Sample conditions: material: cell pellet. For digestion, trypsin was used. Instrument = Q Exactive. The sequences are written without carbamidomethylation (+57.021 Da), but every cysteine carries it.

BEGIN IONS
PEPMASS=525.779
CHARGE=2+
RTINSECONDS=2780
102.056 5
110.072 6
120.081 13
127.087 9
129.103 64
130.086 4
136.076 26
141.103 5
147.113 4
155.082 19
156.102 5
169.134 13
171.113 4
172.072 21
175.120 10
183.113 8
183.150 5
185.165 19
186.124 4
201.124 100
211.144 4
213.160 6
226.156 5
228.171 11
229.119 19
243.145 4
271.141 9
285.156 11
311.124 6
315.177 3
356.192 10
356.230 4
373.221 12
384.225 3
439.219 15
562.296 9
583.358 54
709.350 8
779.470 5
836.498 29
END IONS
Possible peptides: {"DLIGNVKYE": 0.99}
Mods: none
Calculated mass: 1049.5393 Da
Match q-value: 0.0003
From protein: Uncharacterized protein (HMPREF9195_00270, A0AA87NVG1)
Order not shown by the fragments: D1-L2, G4-V6, Y8-E9
Matched peaks:
102.056 imm E
136.076 imm Y
201.124 a2
229.119 b2
271.141 internal GNV
285.156 internal IGN
311.124 y2
384.225 internal IGNV
439.219 y3
709.350 y6